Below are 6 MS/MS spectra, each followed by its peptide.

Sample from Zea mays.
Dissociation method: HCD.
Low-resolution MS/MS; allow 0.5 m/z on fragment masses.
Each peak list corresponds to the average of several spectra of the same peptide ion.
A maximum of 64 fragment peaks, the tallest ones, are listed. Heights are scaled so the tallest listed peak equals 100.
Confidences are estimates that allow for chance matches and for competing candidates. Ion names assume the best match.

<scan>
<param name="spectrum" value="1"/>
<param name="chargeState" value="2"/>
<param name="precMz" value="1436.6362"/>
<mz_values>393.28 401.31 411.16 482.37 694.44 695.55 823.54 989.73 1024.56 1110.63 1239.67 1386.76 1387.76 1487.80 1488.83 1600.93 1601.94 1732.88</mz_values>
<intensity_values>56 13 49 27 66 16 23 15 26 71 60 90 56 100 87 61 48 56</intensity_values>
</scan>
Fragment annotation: {"y13": 1487.80, "y12": 1386.76, "y13+i": 1488.83, "y10": 1110.63, "y6": 694.44, "y14": 1600.93, "y11": 1239.67, "y3": 393.28, "y12+i": 1387.76, "y14+i": 1601.94, "a4": 482.37, "y7": 823.54, "y6+i": 695.55}
Proposed sequence: VSC[Carbamidomethyl]YVSDDGSAMLTFESLSETAEFAR (probable, 90%)
Modifications: carbamidomethylation on C3 | Intensity explained: 83%

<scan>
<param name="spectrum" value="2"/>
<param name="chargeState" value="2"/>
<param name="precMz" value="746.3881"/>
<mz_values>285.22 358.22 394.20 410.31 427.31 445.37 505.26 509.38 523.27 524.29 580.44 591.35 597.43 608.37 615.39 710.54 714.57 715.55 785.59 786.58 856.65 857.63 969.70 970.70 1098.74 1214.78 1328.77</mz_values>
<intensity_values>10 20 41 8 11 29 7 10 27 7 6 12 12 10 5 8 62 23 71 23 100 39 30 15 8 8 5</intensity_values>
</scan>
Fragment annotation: {"y9": 856.65, "y8": 785.59, "y7": 714.57, "b3": 394.20, "y9+i": 857.63, "y10": 969.70, "y4": 445.37, "b4": 523.27, "y8+i": 786.58, "y7+i": 715.55, "y7(2+)": 358.22, "y10+i": 970.70, "y4-H2O": 427.31, "a5": 608.37, "b12-H2O": 1214.78, "y11": 1098.74, "b4-H2O": 505.26, "b4+i": 524.29}
Proposed sequence: YDDELAAGLVNAIK (confident, 99%)
Modifications: none | Intensity explained: 88%

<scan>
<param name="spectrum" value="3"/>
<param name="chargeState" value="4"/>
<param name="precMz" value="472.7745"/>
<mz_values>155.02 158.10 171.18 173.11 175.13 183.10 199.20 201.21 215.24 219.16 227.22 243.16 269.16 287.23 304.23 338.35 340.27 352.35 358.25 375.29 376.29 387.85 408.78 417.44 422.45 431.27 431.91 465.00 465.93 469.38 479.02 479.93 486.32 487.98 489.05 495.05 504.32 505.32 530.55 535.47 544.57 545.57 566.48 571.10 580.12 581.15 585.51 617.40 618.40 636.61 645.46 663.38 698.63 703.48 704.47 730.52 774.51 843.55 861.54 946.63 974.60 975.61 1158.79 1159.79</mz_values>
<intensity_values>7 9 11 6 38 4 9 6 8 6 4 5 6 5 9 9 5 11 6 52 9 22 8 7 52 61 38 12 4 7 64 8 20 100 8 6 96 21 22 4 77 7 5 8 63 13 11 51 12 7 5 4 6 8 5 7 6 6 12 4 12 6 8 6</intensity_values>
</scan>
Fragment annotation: {"b9(2+)": 487.98, "y4": 504.32, "b10(2+)": 544.57, "b9-H2O(2+)": 479.02, "b11(2+)": 580.12, "b8(2+)": 431.27, "y3": 375.29, "b8-H2O(2+)": 422.45, "y5": 617.40, "y1": 175.13, "b7(2+)": 387.85, "y4+i": 505.32, "y4-H2O": 486.32, "y5+i": 618.40, "b9": 974.60, "b8": 861.54, "a2": 171.18, "b6(2+)": 352.35, "y2": 304.23, "b2": 199.20, "y3+i": 376.29, "y1-NH3": 158.10, "b11": 1158.79, "b6": 703.48, "b12(2+)": 636.61, "y6": 730.52, "b4": 469.38, "b8-H2O": 843.55, "b9+i": 975.61, "y3-NH3": 358.25, "b7": 774.51, "b11+i": 1159.79, "y2-NH3": 287.23, "b5": 566.48, "b10-H2O(2+)": 535.47}
Proposed sequence: VVNRPHASILALLEAER (confident, 99%)
Modifications: none | Intensity explained: 79%

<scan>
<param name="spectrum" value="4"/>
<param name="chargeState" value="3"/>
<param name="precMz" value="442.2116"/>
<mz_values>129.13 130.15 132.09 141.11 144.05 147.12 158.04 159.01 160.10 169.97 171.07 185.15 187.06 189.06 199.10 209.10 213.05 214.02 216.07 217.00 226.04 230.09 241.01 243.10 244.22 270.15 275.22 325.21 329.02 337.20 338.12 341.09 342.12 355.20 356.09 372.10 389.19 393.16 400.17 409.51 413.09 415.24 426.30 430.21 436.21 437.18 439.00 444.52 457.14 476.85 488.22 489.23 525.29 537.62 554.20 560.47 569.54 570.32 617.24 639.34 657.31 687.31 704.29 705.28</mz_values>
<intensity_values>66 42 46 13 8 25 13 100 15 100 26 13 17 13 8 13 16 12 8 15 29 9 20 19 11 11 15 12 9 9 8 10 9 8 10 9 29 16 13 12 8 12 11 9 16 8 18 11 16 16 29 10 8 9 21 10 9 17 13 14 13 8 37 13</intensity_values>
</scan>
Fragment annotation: {"immonium W": 159.01, "y1-H2O": 129.13, "y6": 704.29, "y3": 389.19, "y4": 488.22, "y1": 147.12, "y8(2+)": 476.85, "y2": 275.22, "y6+i": 705.28, "y5": 617.24, "y7(2+)": 426.30, "y4+i": 489.23, "y9-H2O(2+)": 525.29, "y6-NH3": 687.31}
Proposed sequence: WADTM[Oxidation]SEVNKK (confident, 99%)
Modifications: oxidation on M5 | Intensity explained: 32%

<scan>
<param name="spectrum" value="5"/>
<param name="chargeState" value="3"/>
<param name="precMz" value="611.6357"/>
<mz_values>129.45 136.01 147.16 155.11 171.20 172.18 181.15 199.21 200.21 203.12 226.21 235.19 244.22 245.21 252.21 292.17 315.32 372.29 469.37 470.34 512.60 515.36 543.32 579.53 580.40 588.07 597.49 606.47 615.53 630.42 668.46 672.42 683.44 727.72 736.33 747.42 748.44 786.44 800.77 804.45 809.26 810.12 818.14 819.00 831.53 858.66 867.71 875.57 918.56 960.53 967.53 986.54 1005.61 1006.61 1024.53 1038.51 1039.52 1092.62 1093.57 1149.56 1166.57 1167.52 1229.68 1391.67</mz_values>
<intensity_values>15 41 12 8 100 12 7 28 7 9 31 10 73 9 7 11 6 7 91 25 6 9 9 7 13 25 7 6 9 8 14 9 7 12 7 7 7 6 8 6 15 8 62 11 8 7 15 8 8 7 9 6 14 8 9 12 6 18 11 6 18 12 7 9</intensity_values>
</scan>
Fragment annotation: {"a2": 171.20, "y5": 469.37, "y2": 244.22, "y15(2+)": 818.14, "immonium Y": 136.01, "y2-H2O": 226.21, "b2": 199.21, "y5+i": 470.34, "y11": 1092.62, "y16(2+)": 867.71, "y7": 668.46, "y10": 1005.61, "y6-NH3": 580.40, "y1": 147.16, "y11+i": 1093.57, "y5(2+)": 235.19, "y13(2+)": 672.42, "y12(2+)": 615.53, "y8": 831.53, "y9": 918.56, "y10+i": 1006.61, "y4": 372.29, "y14(2+)": 736.33, "y12": 1229.68, "y6": 597.49, "y16-H2O(2+)": 858.66, "b2-H2O": 181.15, "y3": 315.32, "b15-H2O(2+)": 786.44, "y12-H2O(2+)": 606.47}
Proposed sequence: VVYQNHSSSYAQPGAPK (confident, 99%)
Modifications: none | Intensity explained: 67%

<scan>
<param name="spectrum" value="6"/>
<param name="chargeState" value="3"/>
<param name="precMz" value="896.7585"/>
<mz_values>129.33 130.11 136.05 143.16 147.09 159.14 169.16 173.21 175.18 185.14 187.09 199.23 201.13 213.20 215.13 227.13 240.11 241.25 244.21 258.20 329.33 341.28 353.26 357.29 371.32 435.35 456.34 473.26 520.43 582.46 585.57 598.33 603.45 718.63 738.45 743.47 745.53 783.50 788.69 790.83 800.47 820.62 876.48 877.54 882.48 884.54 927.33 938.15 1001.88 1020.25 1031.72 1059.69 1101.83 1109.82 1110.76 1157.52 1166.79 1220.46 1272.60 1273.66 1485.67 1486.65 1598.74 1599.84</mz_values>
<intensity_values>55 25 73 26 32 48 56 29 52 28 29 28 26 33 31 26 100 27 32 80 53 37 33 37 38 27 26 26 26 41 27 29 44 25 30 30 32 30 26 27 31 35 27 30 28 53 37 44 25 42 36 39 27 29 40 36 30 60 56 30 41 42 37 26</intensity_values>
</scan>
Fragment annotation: {"b3": 258.20, "immonium Y": 136.05, "b2-H2O": 169.16, "y10": 1272.60, "a2": 159.14, "y15(2+)": 938.15, "y12+i": 1486.65, "y12": 1485.67, "y5": 582.46, "y18(2+)": 1059.69, "y13": 1598.74, "b4": 357.29, "y9": 1157.52, "y6": 745.53, "y1": 147.09, "y10+i": 1273.66, "y20(2+)": 1166.79, "b8 or y12(2+)": 743.47, "y19(2+)": 1109.82, "b2": 187.09, "y7": 882.48, "y13-H2O(2+)": 790.83, "y4": 435.35, "y13+i": 1599.84, "y17(2+)": 1001.88}
Proposed sequence: VSAVLTN[Deamidated]GAYLLNVDC[Carbamidomethyl]DHYFNSSK (probable, 95%)
Modifications: deamidation on N7 and carbamidomethylation on C16 | Intensity explained: 41%